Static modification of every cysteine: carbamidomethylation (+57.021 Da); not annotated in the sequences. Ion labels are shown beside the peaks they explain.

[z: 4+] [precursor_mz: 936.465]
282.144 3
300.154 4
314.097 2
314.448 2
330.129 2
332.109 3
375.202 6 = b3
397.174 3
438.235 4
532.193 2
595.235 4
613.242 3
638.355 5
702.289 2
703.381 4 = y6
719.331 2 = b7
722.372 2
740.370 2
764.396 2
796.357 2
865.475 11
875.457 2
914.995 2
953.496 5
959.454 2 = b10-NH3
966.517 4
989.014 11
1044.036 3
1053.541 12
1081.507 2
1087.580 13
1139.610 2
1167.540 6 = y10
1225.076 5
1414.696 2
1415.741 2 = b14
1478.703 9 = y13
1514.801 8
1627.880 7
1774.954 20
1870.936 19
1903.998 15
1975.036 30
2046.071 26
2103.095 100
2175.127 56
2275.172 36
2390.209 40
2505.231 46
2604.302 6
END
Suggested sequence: FVQAGSEVSALLGRM[Oxidation]PSAVGYQPTLSTEM[Oxidation]GTLQER
Probability correct: 60%

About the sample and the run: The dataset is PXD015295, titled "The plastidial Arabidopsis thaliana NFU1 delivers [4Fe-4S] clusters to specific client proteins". The sample originates from Arabidopsis thaliana. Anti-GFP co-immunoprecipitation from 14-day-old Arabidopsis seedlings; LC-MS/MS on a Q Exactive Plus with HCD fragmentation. Proteins were proteolysed with trypsin. Fragment m/z values are singly charged equivalents where a charge could be assigned, and as recorded otherwise.